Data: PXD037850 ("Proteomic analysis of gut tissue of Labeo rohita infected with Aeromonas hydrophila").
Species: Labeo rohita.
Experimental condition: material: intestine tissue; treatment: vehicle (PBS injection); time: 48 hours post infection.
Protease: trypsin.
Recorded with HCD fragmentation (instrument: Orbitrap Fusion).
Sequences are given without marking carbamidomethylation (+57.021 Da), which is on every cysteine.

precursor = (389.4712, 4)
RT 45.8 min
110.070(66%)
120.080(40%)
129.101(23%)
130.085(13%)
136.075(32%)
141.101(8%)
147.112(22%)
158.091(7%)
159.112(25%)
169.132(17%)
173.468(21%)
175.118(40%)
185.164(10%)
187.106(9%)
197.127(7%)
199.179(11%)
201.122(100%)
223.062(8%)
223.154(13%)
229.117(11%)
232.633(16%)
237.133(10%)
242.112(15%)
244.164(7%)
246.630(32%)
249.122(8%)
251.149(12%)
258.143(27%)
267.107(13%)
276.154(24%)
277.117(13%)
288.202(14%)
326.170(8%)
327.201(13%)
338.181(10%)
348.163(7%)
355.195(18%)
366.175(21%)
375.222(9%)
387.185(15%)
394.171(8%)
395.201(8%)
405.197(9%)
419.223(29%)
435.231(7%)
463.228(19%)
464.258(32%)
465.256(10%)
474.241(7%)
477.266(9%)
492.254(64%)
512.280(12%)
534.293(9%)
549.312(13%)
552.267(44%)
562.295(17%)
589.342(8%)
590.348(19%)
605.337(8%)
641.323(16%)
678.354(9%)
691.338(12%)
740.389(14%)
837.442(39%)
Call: IPGSIHIPVEHVEK
Confidence: 99%
Elemental formula: C71H115N19O20; Precursor error: -0.6 ppm; Protein: Thiosulfate sulfurtransferase rhodanese-like domain-containing 1 (ROHU_014498, A0A498NUI3); Protein's organism: Labeo rohita; Neutral mass: 1553.856 Da
Peak identities: y1 147.112, y2 276.154, y3 375.222, y4 512.280, y5 641.323, y6 740.389, y7 837.442, y7++ 419.223, b4 355.195, b6 605.337, y1-H2O 129.101, y1-NH3 130.085, y2-H2O 258.143, a4 327.201, int PGS 242.112, int PVE 326.170, int SIH 338.181, int VEH-H2O 348.163, int VEH 366.175, int GSIH 395.201, int PVEH 463.228, int PGSIH 492.254, int PVEHV 562.295, int PVEHVE 691.338, Imm-H 110.070